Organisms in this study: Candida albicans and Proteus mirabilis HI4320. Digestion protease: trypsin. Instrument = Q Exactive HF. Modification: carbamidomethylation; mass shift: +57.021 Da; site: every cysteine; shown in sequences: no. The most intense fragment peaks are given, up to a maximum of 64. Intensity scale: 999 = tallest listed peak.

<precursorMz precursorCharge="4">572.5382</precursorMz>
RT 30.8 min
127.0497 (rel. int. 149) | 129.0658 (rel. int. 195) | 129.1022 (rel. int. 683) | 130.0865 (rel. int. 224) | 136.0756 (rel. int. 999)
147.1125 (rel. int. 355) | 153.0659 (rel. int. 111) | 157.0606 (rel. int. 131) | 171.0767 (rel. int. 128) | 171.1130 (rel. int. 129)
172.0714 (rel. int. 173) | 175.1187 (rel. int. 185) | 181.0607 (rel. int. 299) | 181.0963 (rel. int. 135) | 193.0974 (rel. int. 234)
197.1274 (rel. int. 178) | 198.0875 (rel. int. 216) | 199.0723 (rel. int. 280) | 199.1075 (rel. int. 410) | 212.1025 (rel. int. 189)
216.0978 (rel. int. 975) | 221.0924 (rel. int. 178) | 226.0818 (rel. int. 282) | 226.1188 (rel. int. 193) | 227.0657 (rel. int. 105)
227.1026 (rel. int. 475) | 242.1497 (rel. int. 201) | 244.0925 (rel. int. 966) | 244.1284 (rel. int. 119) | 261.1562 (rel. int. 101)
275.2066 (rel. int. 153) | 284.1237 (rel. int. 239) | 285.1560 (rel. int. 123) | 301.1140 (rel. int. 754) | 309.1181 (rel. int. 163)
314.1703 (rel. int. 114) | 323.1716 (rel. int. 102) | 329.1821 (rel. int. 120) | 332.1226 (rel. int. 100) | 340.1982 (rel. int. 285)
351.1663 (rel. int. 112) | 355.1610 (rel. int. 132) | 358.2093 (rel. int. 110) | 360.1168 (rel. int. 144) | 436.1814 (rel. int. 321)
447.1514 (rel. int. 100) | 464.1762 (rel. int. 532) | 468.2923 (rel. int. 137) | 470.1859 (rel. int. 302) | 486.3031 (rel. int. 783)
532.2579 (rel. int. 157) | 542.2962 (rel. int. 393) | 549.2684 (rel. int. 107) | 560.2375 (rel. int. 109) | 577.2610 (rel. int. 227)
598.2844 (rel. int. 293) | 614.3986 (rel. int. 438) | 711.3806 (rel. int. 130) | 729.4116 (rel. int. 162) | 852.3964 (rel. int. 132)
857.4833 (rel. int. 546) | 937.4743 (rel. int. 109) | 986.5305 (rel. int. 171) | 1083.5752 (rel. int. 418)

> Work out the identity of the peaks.
147.1125 = y1; 275.2066 = y2; 486.3031 = y4; 614.3986 = y5; 857.4833 = y8; 986.5305 = y9; 1083.5752 = y10; 542.2962 = y10^2; 244.0925 = b2; 301.1140 = b3; 464.1762 = b4; 577.2610 = b5; 129.1022 = y1-H2O; 130.0865 = y1-NH3; 468.2923 = y4-H2O; 226.0818 = b2-H2O; 227.0657 = b2-NH3; 447.1514 = b4-NH3; 560.2375 = b5-NH3; 216.0978 = a2; 436.1814 = a4; 549.2684 = a5; 129.0658 = int GA; 171.1130 = int LG; 172.0714 = int GN; 193.0974 = int GY-CO; 199.1075 = int PE-CO; 212.1025 = int NP; 221.0924 = int GY; 227.1026 = int PE; 242.1497 = int LQ; 244.1284 = int DK; 284.1237 = int PEG; 285.1560 = int LGN; 329.1821 = int LQS; 340.1982 = int KPN; 355.1610 = int PEGA; 470.1859 = int PEGAD; 598.2844 = int PEGADK; 136.0756 = immonium Y

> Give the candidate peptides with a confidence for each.
NEGYLQSQLGNPEGADKPNKK 0.99